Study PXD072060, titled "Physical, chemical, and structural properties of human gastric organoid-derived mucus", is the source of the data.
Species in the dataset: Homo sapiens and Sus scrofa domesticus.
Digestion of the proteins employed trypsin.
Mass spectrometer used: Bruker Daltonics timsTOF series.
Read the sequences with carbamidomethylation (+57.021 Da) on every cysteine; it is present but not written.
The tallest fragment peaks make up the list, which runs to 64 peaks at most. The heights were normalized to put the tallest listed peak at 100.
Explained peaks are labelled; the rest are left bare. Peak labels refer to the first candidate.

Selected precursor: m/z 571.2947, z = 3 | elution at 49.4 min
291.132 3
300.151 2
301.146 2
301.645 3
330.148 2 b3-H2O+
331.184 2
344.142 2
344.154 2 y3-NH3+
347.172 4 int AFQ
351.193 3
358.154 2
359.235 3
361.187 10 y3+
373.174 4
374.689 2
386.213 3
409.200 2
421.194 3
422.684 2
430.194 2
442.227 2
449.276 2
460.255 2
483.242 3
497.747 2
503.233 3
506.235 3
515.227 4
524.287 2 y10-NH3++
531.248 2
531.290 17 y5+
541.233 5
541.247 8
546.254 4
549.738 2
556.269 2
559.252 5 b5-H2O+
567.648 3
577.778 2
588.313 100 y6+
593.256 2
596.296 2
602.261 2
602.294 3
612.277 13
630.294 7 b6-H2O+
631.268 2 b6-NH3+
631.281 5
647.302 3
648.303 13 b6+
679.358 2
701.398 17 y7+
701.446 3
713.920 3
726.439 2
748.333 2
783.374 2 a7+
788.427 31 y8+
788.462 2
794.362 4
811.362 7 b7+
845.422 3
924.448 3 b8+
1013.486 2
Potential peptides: {"EAFQTAYLSLGGLGER": 0.90}
Mods: none
Molecular formula: C76H118N20O25
Calculated monoisotopic mass: 1710.8577 Da
Cleavages seen: 7 of 15
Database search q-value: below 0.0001
Observed mass: 1710.862 Da
Residues the ladder does not order: E1-A6, G12-L13, G14-R16